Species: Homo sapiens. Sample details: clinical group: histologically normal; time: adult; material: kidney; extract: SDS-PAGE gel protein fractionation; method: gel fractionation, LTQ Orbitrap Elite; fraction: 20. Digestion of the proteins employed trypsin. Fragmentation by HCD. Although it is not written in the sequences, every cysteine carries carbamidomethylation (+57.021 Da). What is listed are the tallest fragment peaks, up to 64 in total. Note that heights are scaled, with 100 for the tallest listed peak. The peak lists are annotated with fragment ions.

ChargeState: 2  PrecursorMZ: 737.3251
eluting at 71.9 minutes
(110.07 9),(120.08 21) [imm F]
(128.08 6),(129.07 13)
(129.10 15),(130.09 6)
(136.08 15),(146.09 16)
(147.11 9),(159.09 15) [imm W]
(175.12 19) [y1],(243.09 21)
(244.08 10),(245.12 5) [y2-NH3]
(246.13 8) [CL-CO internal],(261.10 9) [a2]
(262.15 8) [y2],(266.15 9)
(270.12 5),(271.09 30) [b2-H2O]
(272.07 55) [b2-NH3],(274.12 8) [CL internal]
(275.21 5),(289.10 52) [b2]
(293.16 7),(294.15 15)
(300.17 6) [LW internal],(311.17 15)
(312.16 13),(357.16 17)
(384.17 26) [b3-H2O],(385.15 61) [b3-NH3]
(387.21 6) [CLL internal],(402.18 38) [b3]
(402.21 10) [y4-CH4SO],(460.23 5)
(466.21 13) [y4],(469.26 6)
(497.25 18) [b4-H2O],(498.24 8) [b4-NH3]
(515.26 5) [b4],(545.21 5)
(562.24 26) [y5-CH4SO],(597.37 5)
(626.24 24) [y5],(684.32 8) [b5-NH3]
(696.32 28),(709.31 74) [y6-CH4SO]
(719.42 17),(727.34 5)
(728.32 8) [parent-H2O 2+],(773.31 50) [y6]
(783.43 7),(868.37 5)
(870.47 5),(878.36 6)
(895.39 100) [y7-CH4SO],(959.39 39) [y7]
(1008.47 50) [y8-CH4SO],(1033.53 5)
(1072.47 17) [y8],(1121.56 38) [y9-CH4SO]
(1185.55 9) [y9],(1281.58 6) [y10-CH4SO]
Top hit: QCLLWFCGM(ox)SR
Confidence: 99%
Alternative assignments: none close
Mods: oxidation on M9; Theoretical neutral mass: 1472.6363 Da; Error: -0.4 ppm; Intensity explained: 74%; Species: Homo sapiens; Order not fixed by the main ion series: Q1-C2, G8-M9